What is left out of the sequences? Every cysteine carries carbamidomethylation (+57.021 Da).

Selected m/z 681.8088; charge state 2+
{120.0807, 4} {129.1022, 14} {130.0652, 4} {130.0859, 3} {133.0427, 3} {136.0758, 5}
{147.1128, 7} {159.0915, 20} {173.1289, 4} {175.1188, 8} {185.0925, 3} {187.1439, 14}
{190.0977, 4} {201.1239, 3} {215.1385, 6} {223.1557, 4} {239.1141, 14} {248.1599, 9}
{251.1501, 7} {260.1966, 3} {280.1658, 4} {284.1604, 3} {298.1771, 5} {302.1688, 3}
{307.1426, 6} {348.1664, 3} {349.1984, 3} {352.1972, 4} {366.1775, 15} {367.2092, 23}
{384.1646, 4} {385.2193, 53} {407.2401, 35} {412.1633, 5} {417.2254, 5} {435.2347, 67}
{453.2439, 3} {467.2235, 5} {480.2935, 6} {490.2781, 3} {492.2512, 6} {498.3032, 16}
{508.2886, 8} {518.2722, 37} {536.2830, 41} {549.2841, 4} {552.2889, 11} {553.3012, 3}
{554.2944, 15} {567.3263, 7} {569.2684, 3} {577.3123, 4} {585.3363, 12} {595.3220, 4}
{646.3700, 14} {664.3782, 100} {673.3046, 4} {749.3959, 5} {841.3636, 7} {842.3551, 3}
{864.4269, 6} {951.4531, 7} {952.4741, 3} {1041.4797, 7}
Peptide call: (pyro)-QNWSDSINKCK (high)
Modifications: cyclisation to pyroglutamate on the N-terminus; Calculated mass: 1361.6034 Da; Error: -0.3 ppm; From protein: C-type lectin domain-containing protein (LOC127366840, A0A8C4DX03); Observed mass: 1361.603 Da
Fragment matches: 147.1128 [y1]; 307.1426 [y2]; 435.2347 [y3]; 549.2841 [y4]; 749.3959 [y6]; 864.4269 [y7]; 951.4531 [y8]; 569.2684 [y9^2]; 412.1633 [b3]; 129.1022 [y1-18]; 130.0859 [y1-17]; 417.2254 [y3-18]; 467.2235 [y8-18^2]; 384.1646 [a3]; 673.3046 [precursor-17^2]; 133.0427 [imm C(cam)]; 159.0915 [imm W]

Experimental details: Species: Dicentrarchus labrax. Experimental condition: material: blood serum. Peptides were produced with trypsin as the protease. Instrument | Orbitrap Exploris 480.